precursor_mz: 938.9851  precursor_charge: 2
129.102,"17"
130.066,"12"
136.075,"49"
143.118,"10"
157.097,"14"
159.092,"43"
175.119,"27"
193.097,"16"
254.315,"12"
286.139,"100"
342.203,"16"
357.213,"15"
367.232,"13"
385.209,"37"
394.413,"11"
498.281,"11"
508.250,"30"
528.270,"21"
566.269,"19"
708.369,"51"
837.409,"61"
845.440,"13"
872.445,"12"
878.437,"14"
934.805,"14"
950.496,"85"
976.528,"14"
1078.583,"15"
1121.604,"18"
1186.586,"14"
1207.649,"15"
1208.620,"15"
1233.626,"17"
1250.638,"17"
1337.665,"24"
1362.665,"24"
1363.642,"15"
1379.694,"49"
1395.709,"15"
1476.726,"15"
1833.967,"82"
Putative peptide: VGEVIEEK[Carbamyl]IESIEFGR
Probability: 90%
Competing matches: none
Mods: carbamylation on K8
Molecular formula: C82H133N21O29
Monoisotopic mass: 1875.9578 Da
Precursor error: -1.2 ppm
Backbone bonds with an ion: 11 of 15
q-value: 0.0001
Organism: Pseudomonas aeruginosa
Peak labels:
129.102,"17" [a2]
130.066,"12" [?]
136.075,"49" [?]
143.118,"10" [?]
157.097,"14" [b2]
159.092,"43" [?]
175.119,"27" [y1]
193.097,"16" [?]
254.315,"12" [?]
286.139,"100" [b3]
342.203,"16" [int EVI]
357.213,"15" [a4]
367.232,"13" [?]
385.209,"37" [b4]
394.413,"11" [?]
498.281,"11" [?]
508.250,"30" [y4]
528.270,"21" [?]
566.269,"19" [?]
708.369,"51" [y6]
837.409,"61" [y7]
845.440,"13" [?]
872.445,"12" [?]
878.437,"14" [?]
934.805,"14" [?]
950.496,"85" [y8]
976.528,"14" [?]
1078.583,"15" [?]
1121.604,"18" [y9]
1186.586,"14" [?]
1207.649,"15" [?]
1208.620,"15" [?]
1233.626,"17" [y10-NH3]
1250.638,"17" [y10]
1337.665,"24" [?]
1362.665,"24" [y11-NH3]
1363.642,"15" [?]
1379.694,"49" [y11]
1395.709,"15" [?]
1476.726,"15" [?]
1833.967,"82" [?]

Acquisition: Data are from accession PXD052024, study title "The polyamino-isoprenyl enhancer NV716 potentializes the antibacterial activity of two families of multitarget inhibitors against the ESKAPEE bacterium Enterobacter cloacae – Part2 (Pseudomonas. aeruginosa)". Species: Pseudomonas aeruginosa BWHPSA046. The sample: strain: PAO1; material: total cell lysate; extract: streptavidin enrichment of desthiobiotin-clicked proteins. The proteins were cleaved with trypsin. Acquisition was done on Q Exactive Plus. Note that fragments of known charge are reported as if singly charged.